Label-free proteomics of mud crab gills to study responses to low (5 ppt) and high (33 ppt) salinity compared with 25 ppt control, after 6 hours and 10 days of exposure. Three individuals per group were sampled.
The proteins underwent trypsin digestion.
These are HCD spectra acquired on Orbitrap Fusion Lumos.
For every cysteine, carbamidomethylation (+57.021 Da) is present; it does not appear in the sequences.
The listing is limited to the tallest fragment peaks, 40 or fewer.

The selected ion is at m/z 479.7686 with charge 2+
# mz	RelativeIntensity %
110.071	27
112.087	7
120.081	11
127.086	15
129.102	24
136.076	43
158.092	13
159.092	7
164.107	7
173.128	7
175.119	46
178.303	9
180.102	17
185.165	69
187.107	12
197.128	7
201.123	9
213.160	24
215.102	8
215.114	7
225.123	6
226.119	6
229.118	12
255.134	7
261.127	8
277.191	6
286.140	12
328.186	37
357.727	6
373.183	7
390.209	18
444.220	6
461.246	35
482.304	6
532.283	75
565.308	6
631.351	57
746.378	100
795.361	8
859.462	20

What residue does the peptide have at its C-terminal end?
R (arginine).

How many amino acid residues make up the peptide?
Its length is 10 residues.

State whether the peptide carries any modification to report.
No, none.

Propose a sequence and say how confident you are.
VLDVAAGTGR [secure]

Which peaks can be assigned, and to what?
ion	m/z
y1	175.119
y4	390.209
y5	461.246
y6	532.283
y7	631.351
y8	746.378
y9	859.462
b2	213.160
b3	328.186
y1-NH3	158.092
y2-NH3	215.114
y4-NH3	373.183
y5-NH3	444.220
a2	185.165
DV-CO internal	187.107
LD-CO internal	201.123
DV internal	215.102
LD internal	229.118
DVA internal	286.140
imm R-NH3	112.087